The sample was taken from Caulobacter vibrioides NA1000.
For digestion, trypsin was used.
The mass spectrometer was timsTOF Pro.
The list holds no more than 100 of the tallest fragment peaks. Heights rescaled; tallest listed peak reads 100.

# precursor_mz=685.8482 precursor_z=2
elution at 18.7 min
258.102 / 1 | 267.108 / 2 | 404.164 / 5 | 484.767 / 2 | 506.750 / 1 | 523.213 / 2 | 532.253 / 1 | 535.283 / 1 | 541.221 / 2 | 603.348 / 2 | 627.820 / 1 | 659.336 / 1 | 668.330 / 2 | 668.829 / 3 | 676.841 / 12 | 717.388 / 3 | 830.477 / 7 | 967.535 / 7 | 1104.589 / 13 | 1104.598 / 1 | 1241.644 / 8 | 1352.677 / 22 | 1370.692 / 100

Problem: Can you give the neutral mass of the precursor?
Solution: The neutral mass is 1369.682 Da, from (m/z − 1.00728) × 2.

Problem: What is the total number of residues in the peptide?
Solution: It has 11 residues.

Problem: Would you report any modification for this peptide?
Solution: No, nothing to report.

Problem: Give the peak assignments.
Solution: 267.108 = b(2) | 404.164 = b(3) | 523.213 = b(4)-H2O | 541.221 = b(4) | 603.348 = y(5) | 676.841 = precursor-H2O²⁺ | 717.388 = y(6) | 830.477 = y(7) | 967.535 = y(8) | 1104.589 = y(9) | 1241.644 = y(10) | 1370.692 = precursor

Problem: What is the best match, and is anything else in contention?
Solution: EHHHLNSLIDR, almost certain

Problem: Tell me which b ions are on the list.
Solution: b2, b3 and b4.